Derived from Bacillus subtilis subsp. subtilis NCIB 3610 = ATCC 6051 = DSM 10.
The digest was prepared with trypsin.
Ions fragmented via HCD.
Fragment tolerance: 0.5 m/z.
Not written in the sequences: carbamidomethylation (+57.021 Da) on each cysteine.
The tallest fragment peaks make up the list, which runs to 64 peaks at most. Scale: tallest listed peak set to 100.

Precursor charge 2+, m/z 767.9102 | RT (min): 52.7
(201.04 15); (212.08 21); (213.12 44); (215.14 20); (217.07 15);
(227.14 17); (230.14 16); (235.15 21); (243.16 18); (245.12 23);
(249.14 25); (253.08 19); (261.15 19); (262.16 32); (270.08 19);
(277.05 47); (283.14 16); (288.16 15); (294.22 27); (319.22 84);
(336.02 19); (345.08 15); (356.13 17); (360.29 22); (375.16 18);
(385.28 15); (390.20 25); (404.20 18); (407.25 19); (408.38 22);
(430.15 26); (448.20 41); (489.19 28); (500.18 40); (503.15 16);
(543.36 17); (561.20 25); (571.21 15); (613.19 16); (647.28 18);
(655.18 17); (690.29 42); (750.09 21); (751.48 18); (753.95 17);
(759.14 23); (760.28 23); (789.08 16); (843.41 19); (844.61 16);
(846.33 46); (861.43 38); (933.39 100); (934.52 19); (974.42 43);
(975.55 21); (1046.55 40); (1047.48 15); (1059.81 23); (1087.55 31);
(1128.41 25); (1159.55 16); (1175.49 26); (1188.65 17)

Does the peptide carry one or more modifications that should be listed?
None.

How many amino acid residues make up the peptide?
13 residues long.

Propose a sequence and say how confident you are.
IRDDLFTLLEGDK
How sure: confident

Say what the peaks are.
253.08: b2-NH3 | 262.16: y2 | 270.08: b2 | 319.22: y3 | 385.28: b3 | 430.15: y4-H2O | 448.20: y4 | 500.18: b4 | 561.20: y5 | 613.19: b5 | 759.14: prec-H2O^2 | 843.41: b7-H2O | 861.43: b7 | 974.42: b8 | 975.55: b8 iso1 | 1087.55: b9 | 1188.65: a10

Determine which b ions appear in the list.
b2, b3, b4, b5, b7, b8 and b9.